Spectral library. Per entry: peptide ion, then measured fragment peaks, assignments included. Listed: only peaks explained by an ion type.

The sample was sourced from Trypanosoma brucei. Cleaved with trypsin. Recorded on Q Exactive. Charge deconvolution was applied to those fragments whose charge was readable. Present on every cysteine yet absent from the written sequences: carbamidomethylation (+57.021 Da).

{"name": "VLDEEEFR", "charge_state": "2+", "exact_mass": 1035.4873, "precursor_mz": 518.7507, "peakList": [[102.06, 5, "immonium E"], [120.08, 6, "immonium F"], [158.09, 4, "y1-NH3"], [175.12, 21, "y1"], [185.17, 55, "a2"], [201.12, 3, "int. LD-CO"], [213.16, 12, "b2"], [229.12, 3, "int. LD"], [245.08, 4, "int. DE"], [305.16, 3, "y2-NH3"], [322.19, 15, "y2"], [328.19, 2, "b3"], [374.12, 3, "int. DEE"], [580.27, 13, "y4"], [691.30, 5, "y5-H2O"], [709.32, 27, "y5"], [807.31, 3, "y6-NH3"], [824.34, 100, "y6"], [937.43, 27, "y7"]]}
Reliability: 99%